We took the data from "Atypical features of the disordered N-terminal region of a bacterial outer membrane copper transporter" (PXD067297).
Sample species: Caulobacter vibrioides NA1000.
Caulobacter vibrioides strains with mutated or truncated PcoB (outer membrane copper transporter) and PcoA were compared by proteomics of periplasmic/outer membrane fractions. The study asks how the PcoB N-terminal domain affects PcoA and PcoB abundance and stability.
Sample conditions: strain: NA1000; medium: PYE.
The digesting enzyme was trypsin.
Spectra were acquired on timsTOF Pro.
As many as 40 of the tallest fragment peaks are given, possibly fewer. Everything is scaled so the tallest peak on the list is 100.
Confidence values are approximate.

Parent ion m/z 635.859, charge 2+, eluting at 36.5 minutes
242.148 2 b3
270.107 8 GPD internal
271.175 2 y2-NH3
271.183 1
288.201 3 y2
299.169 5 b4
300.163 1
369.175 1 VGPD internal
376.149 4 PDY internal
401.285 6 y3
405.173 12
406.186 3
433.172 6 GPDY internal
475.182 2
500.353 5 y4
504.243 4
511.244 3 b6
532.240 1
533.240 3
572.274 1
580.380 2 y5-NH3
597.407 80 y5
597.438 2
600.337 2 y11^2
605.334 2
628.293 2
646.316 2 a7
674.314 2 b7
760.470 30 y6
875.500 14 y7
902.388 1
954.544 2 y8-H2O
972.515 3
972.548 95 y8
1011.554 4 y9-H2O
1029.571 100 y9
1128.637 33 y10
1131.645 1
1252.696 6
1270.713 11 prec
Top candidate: AAVGPDYPVIIR (99%)
Modifications: none
Formula: C59H95N15O16
Cleavages seen: 10 of 11
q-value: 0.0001
Observed mass: 1269.703 Da